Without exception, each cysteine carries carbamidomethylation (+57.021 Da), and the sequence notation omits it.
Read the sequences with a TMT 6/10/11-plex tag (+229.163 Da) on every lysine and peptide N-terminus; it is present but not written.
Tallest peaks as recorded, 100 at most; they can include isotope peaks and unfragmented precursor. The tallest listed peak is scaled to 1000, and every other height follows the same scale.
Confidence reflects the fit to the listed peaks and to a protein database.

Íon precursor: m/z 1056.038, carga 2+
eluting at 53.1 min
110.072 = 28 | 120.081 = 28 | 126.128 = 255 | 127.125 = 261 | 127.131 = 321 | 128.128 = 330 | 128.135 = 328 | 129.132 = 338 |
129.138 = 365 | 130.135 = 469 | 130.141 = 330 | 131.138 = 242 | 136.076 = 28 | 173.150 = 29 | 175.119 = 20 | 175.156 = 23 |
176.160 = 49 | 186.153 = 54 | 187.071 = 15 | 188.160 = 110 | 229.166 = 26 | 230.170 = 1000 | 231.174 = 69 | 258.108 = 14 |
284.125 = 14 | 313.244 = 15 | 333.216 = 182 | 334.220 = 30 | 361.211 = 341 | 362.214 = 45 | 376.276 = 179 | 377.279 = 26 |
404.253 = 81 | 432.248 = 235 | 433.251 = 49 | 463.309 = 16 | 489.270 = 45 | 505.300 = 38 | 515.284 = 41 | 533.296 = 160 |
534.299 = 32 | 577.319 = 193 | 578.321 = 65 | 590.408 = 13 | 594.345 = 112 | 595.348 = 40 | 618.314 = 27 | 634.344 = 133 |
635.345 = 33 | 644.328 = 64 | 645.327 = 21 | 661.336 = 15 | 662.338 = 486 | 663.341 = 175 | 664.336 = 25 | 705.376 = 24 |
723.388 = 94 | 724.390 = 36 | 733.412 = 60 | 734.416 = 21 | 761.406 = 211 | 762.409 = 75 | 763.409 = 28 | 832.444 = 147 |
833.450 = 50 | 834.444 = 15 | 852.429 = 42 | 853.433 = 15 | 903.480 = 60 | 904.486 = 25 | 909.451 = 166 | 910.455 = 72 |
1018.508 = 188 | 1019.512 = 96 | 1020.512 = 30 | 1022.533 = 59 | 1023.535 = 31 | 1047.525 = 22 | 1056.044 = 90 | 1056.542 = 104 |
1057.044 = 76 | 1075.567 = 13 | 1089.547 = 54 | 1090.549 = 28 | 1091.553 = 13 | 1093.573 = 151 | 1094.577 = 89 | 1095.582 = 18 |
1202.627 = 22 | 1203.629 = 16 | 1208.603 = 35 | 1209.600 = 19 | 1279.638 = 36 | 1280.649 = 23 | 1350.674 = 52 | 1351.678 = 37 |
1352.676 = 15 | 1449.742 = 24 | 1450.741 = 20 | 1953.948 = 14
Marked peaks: tag reporter = 126.128, tag reporter = 127.125, tag reporter = 127.131, tag reporter = 128.128, tag reporter = 128.135, tag reporter = 129.132, tag reporter = 129.138, tag reporter = 130.135, tag reporter = 130.141, tag reporter = 131.138, int AD = 187.071, cleaved tag = 230.170, cleaved tag M+1 = 231.174, int AAD = 258.108, a1 = 333.216, a1 M+1 = 334.220, b1 = 361.211, b1 M+1 = 362.214, y1 = 376.276, y1 M+1 = 377.279, a2 = 404.253, b2 = 432.248, b2 M+1 = 433.251, a3 = 505.300, b3-H2O = 515.284, b3 = 533.296, b3 M+1 = 534.299, y2-NH3 = 577.319, y2-NH3 M+1 = 578.321, y2 = 594.345, y2 M+1 = 595.348, a4 = 634.344, a4 M+1 = 635.345, b4-H2O = 644.328, b4-H2O M+1 = 645.327, b4 = 662.338, b4 M+1 = 663.341, y3-H2O = 705.376, y3 = 723.388, y3 M+1 = 724.390, a5 = 733.412, a5 M+1 = 734.416, b5 = 761.406, b5 M+1 = 762.409, b5 M+2 = 763.409, b6 = 832.444, b6 M+1 = 833.450, y4 = 852.429, y4 M+1 = 853.433, b7 = 903.480, b7 M+1 = 904.486, y5 = 909.451, y5 M+1 = 910.455, b8 = 1018.508, b8 M+1 = 1019.512, b8 M+2 = 1020.512, y6 = 1022.533, y6 M+1 = 1023.535, precursor-NH3++ = 1047.525, precursor++ = 1056.044, precursor++ M+1 = 1056.542, precursor++ M+2 = 1057.044, y7-H2O = 1075.567, b9 = 1089.547, b9 M+1 = 1090.549, b9 M+2 = 1091.553, y7 = 1093.573, y7 M+1 = 1094.577, y7 M+2 = 1095.582, b10 = 1202.627, b10 M+1 = 1203.629, y8 = 1208.603, y8 M+1 = 1209.600, y9 = 1279.638, y9 M+1 = 1280.649, y10 = 1350.674, y10 M+1 = 1351.678, y10 M+2 = 1352.676, y11 = 1449.742, y11 M+1 = 1450.741
Matches:
1) MATEVAADALGEEW[Dioxidation]K, 90%
Intensity explained: 94%
Cleavages seen: 14 of 14
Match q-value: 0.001
Species: Mus musculus
Stretches of unproven order: none

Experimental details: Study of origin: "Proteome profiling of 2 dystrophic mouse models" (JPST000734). The sample was obtained from Mus musculus. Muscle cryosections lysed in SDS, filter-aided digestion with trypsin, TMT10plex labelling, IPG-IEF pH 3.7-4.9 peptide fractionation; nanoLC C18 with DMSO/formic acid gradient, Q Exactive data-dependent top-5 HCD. Conditions of this sample: strain: C57BL/6 background; material: tibialis anterior muscle; health: mixed: healthy and Duchenne muscular dystrophy models; time: 80 weeks of age; multiplexed genotypes: wild type, mdx, mdx52 (3 mice each); fraction: IEF fraction 21. The peptides come from proteins digested with trypsin. Instrument: Q Exactive, HCD.